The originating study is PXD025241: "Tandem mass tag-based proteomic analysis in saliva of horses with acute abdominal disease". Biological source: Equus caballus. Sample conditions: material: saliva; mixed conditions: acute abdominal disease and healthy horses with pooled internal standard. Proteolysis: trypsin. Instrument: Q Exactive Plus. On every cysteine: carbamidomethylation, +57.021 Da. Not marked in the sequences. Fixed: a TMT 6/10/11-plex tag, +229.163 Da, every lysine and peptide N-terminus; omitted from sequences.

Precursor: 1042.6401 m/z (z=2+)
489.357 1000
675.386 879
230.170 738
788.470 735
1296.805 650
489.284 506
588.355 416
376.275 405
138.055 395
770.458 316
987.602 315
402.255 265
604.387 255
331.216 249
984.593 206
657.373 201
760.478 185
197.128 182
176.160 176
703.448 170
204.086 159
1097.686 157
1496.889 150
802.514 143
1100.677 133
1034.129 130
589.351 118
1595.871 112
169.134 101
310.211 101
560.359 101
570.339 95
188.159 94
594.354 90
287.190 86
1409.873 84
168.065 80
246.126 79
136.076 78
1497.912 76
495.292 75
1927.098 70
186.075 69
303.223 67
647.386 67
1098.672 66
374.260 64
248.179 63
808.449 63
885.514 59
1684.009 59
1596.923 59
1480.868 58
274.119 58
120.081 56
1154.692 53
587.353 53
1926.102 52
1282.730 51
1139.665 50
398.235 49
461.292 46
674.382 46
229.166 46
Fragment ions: 376.275 = y1; 489.357 = y2; 604.387 = y3; 703.448 = y4; 802.514 = y5; 987.602 = y7; 1100.677 = y8; 1296.805 = y10; 1409.873 = y11; 331.216 = b1; 402.255 = b2; 489.284 = b3; 588.355 = b4; 675.386 = b5; 788.470 = b6; 885.514 = b7; 984.593 = b8; 1097.686 = b9; 1154.692 = b10; 1480.868 = b13; 587.353 = y3-NH3; 570.339 = b4-H2O; 657.373 = b5-H2O; 770.458 = b6-H2O; 303.223 = a1; 374.260 = a2; 461.292 = a3; 560.359 = a4; 647.386 = a5; 760.478 = a6; 1034.129 = parent-NH3++; 169.134 = int. PV-CO; 197.128 = int. PV; 310.211 = int. LPV; 398.235 = int. VIGQ; 495.292 = int. PVIGQ; 230.170 = whole tag
Match: TASVSLPVIGQVVDLK
Confidence: very strong
Mods: only the fixed ones
Elemental formula: C89[13C]8H168N20[15N]2O27
Calculated mass: 2083.2658 Da
Precursor error: -0.1 ppm
Cleavages seen: 15 of 15